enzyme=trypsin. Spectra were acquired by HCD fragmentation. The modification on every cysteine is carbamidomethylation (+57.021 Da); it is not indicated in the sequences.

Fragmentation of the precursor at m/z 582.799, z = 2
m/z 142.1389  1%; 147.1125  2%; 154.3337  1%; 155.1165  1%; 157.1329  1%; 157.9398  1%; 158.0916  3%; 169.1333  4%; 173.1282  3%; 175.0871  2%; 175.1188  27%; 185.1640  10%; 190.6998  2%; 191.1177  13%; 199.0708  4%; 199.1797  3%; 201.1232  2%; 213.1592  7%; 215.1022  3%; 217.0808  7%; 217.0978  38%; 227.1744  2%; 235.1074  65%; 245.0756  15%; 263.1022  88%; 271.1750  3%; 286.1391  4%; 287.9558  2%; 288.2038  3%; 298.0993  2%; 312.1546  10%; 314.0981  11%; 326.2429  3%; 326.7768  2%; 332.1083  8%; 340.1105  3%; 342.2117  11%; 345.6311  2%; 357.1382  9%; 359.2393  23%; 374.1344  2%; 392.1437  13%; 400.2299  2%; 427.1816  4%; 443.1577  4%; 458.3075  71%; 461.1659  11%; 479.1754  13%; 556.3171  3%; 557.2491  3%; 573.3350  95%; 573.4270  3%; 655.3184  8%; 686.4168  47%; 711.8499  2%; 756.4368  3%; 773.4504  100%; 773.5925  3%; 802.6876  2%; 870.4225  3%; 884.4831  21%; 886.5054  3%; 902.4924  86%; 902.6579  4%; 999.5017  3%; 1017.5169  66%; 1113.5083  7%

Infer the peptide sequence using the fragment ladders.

The precursor, m/z 582.799 with charge state 2+, has neutral mass 1163.583 Da.

Here is the y series, read from the C-terminus and starting from water plus a proton (19.018):
y1 175.1188: +156.1010 = R
y2 288.2038: +113.0850 = L/I
y3 359.2393: +71.0355 = A
y4 458.3075: +99.0682 = V
y5 573.3350: +115.0275 = D
y6 686.4168: +113.0818 = L/I
y7 773.4504: +87.0336 = S
y8 902.4924: +129.0420 = E
y9 1017.5169: +115.0245 = D
The whole peptide (MH+) lies 147.07 above the last y ion, matching F

The b-ion series, read from the N-terminus, with a start of 1.007 (one proton):
b2 263.1022: +262.0949 = a gap, perhaps D + F, or M + M
b3 392.1437: +129.0415 = E
b4 479.1754: +87.0317 = S

We match the spectrum to FDESIDVALR, calculated mass 1163.582 Da. Telling L from I takes more than these masses.

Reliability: secure
Peak assignments: y1-NH3 = 158.09, int(SI-CO) = 173.13, y1 = 175.12, int(ES-H2O) = 199.07, int(SI) = 201.12, int(DV) = 215.10, int(ES) = 217.08, a2 = 235.11, int(DE) = 245.08, b2 = 263.10, y2-NH3 = 271.18, int(DVA) = 286.14, y2 = 288.20, int(DES-H2O) = 314.10, int(DES) = 332.11, y3-NH3 = 342.21, y3 = 359.24, b3-H2O = 374.13, b3 = 392.14, y4 = 458.31, b4-H2O = 461.17, b4 = 479.18, y5 = 573.34, y6 = 686.42, y7 = 773.45, y8-H2O = 884.48, y8 = 902.49, y9-H2O = 999.50, y9 = 1017.52